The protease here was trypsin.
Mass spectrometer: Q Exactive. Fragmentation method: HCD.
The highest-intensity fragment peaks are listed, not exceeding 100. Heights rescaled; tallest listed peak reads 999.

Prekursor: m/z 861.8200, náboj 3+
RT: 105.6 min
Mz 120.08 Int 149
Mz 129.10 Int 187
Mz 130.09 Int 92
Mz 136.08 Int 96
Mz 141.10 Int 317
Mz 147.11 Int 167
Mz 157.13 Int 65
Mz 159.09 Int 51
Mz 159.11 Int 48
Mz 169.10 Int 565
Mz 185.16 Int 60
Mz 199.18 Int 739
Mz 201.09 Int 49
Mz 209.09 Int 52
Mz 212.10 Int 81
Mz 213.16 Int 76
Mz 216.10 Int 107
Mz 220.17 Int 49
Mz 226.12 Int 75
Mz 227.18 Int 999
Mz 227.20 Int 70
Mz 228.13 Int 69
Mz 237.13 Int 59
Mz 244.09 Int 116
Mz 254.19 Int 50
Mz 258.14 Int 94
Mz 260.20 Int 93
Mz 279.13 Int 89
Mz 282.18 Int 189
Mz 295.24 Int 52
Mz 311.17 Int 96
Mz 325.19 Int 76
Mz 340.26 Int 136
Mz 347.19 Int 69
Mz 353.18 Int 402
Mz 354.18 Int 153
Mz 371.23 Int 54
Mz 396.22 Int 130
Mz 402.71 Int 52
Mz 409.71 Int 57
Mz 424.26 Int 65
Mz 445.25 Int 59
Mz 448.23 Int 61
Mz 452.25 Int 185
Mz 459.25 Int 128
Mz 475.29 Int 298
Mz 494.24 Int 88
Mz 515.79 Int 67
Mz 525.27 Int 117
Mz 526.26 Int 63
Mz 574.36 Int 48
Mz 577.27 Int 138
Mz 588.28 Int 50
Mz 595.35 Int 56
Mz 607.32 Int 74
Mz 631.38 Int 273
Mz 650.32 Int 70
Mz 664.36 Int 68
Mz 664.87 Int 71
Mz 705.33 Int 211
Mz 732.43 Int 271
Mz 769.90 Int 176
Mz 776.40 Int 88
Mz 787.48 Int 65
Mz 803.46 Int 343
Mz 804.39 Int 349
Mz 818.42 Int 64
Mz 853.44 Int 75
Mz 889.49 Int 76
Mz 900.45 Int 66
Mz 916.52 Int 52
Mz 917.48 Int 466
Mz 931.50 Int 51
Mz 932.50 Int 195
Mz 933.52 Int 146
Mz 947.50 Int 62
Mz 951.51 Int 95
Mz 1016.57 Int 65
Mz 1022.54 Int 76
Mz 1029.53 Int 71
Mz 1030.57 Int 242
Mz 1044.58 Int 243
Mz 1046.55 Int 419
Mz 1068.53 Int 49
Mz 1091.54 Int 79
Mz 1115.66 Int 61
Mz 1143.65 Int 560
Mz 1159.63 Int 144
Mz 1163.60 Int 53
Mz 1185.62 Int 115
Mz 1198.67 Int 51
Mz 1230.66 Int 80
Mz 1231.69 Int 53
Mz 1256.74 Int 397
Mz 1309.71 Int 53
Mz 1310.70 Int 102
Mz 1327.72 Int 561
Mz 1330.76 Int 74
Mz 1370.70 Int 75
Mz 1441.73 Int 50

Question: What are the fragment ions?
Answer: {"147.11": "y1", "260.20": "y2", "475.29": "y4", "574.36": "y5", "631.38": "y6", "732.43": "y7", "803.46": "y8", "932.50": "y9", "1046.55": "y10", "1159.63": "y11", "1230.66": "y12", "1327.72": "y13", "664.36": "y13 2+", "227.18": "b2", "340.26": "b3", "787.48": "b7", "916.52": "b8", "1044.58": "b9", "1143.65": "b10", "1256.74": "b11", "129.10": "y1-H2O", "130.09": "y1-NH3", "371.23": "y3-NH3", "607.32": "y12-NH3 2+", "1309.71": "y13-H2O", "1310.70": "y13-NH3", "199.18": "a2", "1115.66": "a10", "141.10": "int(PA-CO)", "169.10": "int(PA)", "185.16": "int(VI-CO)", "201.09": "int(EA)", "212.10": "int(PN)", "213.16": "int(VI)", "216.10": "int(SQ)", "228.13": "int(QV)", "237.13": "int(VH)", "244.09": "int(NE)", "258.14": "int(TGV)", "282.18": "int(IPA)", "311.17": "int(PNV)", "325.19": "int(LPN)", "396.22": "int(PAIN)", "424.26": "int(LPNV)", "448.23": "int(PNVH)", "494.24": "int(VHEQ)", "525.27": "int(PAINE)", "577.27": "int(PNVHE)", "705.33": "int(PNVHEQ)", "664.87": "y13 2+ iso1"}

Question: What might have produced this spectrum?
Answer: LLLPNVHEQVIPAINEATGVSQLK
How sure: 0.99

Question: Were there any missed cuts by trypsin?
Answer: Missed sites: 0.